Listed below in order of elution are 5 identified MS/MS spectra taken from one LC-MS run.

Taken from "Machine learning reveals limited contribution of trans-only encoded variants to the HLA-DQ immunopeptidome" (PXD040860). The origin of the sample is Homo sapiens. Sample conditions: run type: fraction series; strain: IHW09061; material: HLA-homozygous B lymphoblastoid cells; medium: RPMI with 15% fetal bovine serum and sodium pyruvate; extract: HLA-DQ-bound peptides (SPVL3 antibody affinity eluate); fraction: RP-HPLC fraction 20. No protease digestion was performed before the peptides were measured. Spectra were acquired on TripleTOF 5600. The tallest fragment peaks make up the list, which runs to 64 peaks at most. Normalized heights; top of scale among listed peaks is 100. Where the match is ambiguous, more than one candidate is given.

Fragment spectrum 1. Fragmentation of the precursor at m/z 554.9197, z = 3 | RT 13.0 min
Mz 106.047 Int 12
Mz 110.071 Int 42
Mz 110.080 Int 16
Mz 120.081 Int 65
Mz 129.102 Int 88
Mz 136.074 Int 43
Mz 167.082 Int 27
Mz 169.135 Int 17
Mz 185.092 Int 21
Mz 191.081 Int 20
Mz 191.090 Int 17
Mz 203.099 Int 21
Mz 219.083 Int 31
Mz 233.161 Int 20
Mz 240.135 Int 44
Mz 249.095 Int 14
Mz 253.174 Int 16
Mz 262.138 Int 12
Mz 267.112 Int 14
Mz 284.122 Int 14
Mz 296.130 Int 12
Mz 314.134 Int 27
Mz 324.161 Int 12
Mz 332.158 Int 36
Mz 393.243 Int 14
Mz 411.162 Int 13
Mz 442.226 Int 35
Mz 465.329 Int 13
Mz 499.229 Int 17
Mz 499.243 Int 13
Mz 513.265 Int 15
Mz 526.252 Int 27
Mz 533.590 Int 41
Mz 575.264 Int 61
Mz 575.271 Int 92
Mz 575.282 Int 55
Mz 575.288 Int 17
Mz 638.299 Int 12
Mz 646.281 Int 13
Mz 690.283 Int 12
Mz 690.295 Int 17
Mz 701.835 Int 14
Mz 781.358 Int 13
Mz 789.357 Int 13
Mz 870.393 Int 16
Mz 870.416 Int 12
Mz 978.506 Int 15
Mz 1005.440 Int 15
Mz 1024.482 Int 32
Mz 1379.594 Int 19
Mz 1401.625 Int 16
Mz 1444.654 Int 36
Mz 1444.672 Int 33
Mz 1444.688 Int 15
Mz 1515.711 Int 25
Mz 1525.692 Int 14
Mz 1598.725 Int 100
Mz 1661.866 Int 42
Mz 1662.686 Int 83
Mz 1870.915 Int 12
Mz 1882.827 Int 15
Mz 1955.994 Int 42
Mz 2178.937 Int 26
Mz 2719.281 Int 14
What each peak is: 262.14 (y2+) | 575.26 (y5+) | 690.30 (y6+) | 789.36 (y7+) | 1444.65 (y12+) | 1515.71 (y13+) | 219.08 (b2+) | 1401.63 (b12+) | 284.12 (b3-CH4SO+) | 526.25 (b5-CH4SO+) | 1024.48 (b9-CH4SO+) | 191.08 (a2+) | 533.59 (precursor-CH4SO+++) | 110.07 (imm(H)) | 120.08 (imm(F))
Ranked matches:
1. M(+15.99)AEIEHFVDPSEKD, fairly confident

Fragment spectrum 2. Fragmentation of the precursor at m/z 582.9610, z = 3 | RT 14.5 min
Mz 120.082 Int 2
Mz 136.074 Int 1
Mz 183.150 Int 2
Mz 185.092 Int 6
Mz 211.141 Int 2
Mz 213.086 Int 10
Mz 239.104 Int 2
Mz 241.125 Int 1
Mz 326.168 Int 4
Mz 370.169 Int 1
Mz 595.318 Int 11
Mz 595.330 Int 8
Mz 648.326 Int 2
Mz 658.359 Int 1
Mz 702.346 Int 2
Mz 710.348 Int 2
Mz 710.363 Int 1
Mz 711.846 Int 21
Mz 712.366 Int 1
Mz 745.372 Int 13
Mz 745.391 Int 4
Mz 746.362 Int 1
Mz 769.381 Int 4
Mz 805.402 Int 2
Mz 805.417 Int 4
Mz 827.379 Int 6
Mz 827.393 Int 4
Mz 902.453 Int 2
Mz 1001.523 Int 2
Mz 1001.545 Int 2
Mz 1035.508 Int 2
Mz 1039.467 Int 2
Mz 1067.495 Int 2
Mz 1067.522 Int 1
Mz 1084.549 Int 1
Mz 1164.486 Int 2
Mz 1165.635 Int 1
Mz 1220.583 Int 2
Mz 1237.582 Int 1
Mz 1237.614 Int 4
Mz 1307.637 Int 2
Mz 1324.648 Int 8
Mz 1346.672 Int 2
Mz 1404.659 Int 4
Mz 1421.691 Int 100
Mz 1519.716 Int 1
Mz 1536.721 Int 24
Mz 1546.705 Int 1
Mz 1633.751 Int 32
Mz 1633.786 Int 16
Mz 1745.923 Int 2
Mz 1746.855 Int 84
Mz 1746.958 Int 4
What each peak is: 239.10 (y2+) | 595.32 (y5+) | 710.35 (y6+) | 1237.61 (y10+) | 1324.65 (y11+) | 1421.69 (y12+) | 1536.72 (y13+) | 1633.79 (y14+) | 211.14 (b2+) | 326.17 (b3+) | 1035.51 (y8-NH3+) | 1220.58 (y10-NH3+) | 1307.64 (y11-NH3+) | 1404.66 (y12-NH3+) | 702.35 (y12-H2O++) | 1519.72 (y13-NH3+) | 746.36 (b13-NH3++) | 827.39 (b14-H2O++) | 183.15 (a2+) | 1746.86 (precursor+) | 185.09 (int(PS)) | 213.09 (int(PD)) | 370.17 (int(PSGQ)) | 136.07 (imm(Y))
Ranked matches:
1. LPDPSGQWRDTRVYG, confident

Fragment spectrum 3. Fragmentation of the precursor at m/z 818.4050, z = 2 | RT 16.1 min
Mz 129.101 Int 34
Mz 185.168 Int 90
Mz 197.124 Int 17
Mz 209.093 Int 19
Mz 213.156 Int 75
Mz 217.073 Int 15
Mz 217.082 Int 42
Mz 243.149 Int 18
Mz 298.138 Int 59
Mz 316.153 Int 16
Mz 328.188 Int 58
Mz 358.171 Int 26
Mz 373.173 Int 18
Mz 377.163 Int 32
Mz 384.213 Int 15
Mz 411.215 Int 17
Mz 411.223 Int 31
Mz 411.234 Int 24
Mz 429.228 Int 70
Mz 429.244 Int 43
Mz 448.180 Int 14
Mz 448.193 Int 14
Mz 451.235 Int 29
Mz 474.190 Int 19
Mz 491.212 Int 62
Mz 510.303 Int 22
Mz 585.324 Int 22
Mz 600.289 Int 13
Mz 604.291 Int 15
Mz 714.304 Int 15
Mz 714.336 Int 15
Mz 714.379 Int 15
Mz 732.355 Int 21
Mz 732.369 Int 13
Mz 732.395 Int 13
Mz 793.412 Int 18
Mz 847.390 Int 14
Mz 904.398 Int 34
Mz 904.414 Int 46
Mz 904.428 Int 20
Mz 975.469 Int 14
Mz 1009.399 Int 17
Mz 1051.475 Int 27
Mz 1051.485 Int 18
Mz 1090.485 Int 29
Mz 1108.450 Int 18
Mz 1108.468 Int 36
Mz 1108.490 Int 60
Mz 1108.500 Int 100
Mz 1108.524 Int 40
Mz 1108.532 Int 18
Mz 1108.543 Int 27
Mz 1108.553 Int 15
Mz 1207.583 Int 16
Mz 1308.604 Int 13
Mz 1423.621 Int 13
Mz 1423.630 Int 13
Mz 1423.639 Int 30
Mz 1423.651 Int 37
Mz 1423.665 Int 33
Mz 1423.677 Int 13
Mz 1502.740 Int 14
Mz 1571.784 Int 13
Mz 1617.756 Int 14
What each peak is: 377.16 (y3+) | 491.21 (y4+) | 604.29 (y5+) | 732.36 (y6+) | 847.39 (y7+) | 904.40 (y8+) | 1051.48 (y9+) | 1108.49 (y10+) | 1207.58 (y11+) | 1308.60 (y12+) | 1423.63 (y13+) | 213.16 (b2+) | 328.19 (b3+) | 429.23 (b4+) | 585.32 (b6+) | 732.40 (b7+) | 904.43 (b9+) | 1502.74 (b14+) | 474.19 (y4-NH3+) | 714.34 (y6-H2O+) | 1090.49 (y10-H2O+) | 411.22 (b4-H2O+) | 510.30 (b5-H2O+) | 714.38 (b7-H2O+) | 185.17 (a2+) | 217.08 (int(DT)) | 243.15 (int(NK)) | 298.14 (int(VDT-H2O)) | 316.15 (int(VDT)) | 358.17 (int(NKD)) | 373.17 (int(DTVG)) | 448.18 (int(FGDQ))
Ranked matches:
1. IVDTVGFGDQINKDD, confident

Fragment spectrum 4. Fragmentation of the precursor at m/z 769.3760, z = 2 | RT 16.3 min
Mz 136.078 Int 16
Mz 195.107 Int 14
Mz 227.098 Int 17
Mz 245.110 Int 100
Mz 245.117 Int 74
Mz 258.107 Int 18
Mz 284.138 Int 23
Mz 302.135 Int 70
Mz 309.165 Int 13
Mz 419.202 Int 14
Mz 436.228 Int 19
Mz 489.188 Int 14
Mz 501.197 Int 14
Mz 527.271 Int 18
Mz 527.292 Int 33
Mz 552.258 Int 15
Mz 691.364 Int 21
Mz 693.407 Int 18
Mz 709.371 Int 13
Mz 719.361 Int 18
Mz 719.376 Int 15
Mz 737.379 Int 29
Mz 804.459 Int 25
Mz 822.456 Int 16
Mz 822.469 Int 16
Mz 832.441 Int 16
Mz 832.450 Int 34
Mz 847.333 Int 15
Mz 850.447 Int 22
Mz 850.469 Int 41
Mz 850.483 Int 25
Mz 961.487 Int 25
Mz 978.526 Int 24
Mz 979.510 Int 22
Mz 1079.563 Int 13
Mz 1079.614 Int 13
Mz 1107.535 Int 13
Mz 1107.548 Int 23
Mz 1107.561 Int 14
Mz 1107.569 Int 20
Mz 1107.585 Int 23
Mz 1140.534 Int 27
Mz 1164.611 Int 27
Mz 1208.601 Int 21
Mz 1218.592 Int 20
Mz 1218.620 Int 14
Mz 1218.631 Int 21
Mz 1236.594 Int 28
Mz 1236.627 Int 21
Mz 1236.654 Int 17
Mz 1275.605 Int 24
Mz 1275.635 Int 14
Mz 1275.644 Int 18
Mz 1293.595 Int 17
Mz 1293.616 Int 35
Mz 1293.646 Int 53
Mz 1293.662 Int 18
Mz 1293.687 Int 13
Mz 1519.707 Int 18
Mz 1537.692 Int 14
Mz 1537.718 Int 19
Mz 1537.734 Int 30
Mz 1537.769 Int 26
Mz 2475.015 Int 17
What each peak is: 245.11 (y2+) | 302.14 (y3+) | 227.10 (b2+) | 737.38 (b6+) | 850.45 (b7+) | 979.51 (b8+) | 1107.56 (b9+) | 1236.59 (b10+) | 1293.62 (b11+) | 436.23 (b4-H2O+) | 719.36 (b6-H2O+) | 832.45 (b7-H2O+) | 961.49 (b8-H2O+) | 1218.59 (b10-H2O+) | 1275.61 (b11-H2O+) | 709.37 (a6+) | 822.46 (a7+) | 1079.56 (a9+) | 1208.60 (a10+) | 1537.72 (precursor+)
Ranked matches:
1. EPRAPWIEQEGPE, confident

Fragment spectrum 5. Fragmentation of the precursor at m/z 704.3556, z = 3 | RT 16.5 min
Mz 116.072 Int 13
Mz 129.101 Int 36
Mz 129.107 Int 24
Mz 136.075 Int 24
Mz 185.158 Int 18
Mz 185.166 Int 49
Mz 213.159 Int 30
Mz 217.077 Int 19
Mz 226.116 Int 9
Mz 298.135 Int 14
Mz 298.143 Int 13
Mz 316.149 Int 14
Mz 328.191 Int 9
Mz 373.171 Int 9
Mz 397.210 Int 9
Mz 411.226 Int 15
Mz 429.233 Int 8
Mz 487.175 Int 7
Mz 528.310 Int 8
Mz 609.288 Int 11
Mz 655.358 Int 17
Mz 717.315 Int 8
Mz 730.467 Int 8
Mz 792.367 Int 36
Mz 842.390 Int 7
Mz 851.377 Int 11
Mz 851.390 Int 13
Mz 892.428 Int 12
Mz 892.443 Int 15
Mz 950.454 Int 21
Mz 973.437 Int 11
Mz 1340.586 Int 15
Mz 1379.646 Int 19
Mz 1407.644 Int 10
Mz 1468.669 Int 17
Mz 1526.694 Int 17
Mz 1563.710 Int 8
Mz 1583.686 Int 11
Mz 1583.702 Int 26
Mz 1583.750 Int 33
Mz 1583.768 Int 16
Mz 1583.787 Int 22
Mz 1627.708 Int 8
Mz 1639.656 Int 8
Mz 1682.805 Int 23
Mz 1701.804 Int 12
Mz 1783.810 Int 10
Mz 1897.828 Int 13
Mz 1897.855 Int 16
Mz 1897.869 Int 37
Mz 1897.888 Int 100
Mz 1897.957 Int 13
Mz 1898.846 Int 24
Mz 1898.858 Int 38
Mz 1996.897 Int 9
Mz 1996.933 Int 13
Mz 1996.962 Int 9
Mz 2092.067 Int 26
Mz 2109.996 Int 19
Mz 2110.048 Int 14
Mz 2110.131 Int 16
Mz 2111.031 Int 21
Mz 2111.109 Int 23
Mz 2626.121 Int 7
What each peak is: 116.07 (y1+) | 609.29 (y5+) | 1379.65 (y12+) | 1526.69 (y13+) | 1583.75 (y14+) | 792.37 (y14++) | 1682.81 (y15+) | 1783.81 (y16+) | 892.43 (y16++) | 1898.86 (y17+) | 213.16 (b2+) | 328.19 (b3+) | 429.23 (b4+) | 528.31 (b5+) | 411.23 (b4-H2O+) | 185.17 (a2+) | 2111.03 (precursor+) | 298.14 (int(VDT-H2O)) | 316.15 (int(VDT)) | 373.17 (int(DTVG)) | 136.08 (imm(Y))
Ranked matches:
1. IVDTVGFGDQINKDDSYKP, fairly confident